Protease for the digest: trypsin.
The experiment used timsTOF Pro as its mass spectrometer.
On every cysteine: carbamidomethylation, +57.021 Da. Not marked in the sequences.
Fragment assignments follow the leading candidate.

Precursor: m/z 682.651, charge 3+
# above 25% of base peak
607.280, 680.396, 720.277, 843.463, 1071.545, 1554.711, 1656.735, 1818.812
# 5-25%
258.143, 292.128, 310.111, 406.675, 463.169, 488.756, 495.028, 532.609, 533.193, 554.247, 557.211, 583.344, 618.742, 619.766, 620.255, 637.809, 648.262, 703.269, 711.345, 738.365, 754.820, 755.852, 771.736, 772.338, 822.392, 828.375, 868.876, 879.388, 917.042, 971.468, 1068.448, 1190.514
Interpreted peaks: y5 583.344; y6 +P 680.396; y7 +Y 843.463; y9 +PM 1071.545; y13 1554.711; y14++ +T 828.375; y15 +Y 1818.812; y2-H2O 258.143
Call: AGVYTCEGHPMYPPPIEK
Probability correct: 0.90
Modified residues: only the fixed ones; Molecular formula: C92H136N22O27S2; Share of listed intensity explained: 39%; Backbone bonds with an ion: 7 of 17